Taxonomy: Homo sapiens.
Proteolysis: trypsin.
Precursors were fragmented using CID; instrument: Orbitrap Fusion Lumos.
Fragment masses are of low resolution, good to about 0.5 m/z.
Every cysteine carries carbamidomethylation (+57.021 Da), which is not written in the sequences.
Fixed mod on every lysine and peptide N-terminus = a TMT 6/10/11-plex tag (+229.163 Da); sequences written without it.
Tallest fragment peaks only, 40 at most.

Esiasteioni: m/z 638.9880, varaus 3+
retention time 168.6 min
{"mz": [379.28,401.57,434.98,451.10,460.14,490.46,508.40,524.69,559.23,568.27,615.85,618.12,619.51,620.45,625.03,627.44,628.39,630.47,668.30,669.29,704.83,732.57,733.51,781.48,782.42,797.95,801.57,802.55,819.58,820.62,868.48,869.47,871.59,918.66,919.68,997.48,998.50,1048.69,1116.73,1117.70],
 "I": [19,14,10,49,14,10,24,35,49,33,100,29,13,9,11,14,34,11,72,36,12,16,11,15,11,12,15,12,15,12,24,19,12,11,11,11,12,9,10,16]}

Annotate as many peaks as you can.
379.28 → y3
508.40 → y4
668.30 → y5
781.48 → y6
868.48 → y7
434.98 → y7++
997.48 → y8
619.51 → b3
732.57 → b4
819.58 → b5
918.66 → b6
524.69 → b7++
568.27 → b8++
801.57 → b5-H2O
1116.73 → b8-H2O
559.23 → b8-H2O++
669.29 → y5 iso1

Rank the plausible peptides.
FEILSVESLCEGM(+15.99)R, 99%

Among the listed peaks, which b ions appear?
b3, b4, b5, b6, b7 and b8.

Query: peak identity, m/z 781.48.
The peak at m/z 781.48 is assigned to y6, which represents the last 6 residues (LCEGMR), charge 1+.

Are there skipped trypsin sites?
No missed sites.